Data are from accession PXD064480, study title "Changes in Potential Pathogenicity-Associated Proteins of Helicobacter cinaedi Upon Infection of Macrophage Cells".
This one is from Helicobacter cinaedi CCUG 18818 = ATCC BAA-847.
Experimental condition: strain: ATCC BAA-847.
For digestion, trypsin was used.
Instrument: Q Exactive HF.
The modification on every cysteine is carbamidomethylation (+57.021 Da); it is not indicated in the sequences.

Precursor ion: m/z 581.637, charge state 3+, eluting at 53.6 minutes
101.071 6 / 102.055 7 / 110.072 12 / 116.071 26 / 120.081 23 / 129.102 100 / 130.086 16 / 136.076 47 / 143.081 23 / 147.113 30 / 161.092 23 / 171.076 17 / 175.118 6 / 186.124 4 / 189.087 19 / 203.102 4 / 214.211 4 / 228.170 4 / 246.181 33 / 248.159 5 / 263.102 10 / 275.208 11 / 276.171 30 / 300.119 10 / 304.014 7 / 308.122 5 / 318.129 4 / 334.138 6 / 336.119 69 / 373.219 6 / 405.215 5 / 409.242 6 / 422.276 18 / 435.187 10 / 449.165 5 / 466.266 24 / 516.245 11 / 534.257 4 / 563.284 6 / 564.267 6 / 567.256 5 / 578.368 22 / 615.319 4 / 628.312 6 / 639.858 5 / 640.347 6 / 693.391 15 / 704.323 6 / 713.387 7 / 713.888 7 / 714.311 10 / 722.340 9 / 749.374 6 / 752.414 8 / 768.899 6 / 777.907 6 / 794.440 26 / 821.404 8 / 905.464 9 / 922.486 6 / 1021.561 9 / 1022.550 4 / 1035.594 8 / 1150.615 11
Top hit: STEFKEVQTDGVFKK
Estimated confidence: confident, 99%
Modifications: none | Elemental formula: C78H123N19O26 | Matched intensity: 51% | Bonds covered: 12 of 14 | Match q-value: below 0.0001 | From protein: Flagellar hook-associated protein 2 (fliD, A0AAI8QGX7) | Species: Helicobacter cinaedi | Observed mass: 1741.889 Da | Residues the ladder does not order: S1-T2, G11-V12
Peak annotations: 147.11 -> y1+, 275.21 -> y2+, 422.28 -> y3+, 578.37 -> y5+, 693.39 -> y6+, 794.44 -> y7+, 922.49 -> y8+, 1021.56 -> y9+, 1150.62 -> y10+, 639.86 -> y11++, 713.39 -> y12++, 777.91 -> y13++, 189.09 -> b2+, 318.13 -> b3+, 722.34 -> b6+, 821.40 -> b7+, 129.10 -> y1-H2O+, 130.09 -> y1-NH3+, 905.46 -> y8-NH3+, 768.90 -> y13-H2O++, 171.08 -> b2-H2O+, 300.12 -> b3-H2O+, 704.32 -> b6-H2O+, 161.09 -> a2+, 405.22 -> internal EFK, 534.26 -> internal EFKE, 101.07 -> imm(Q), 102.06 -> imm(E), 120.08 -> imm(F), 713.89 -> y12++ isotope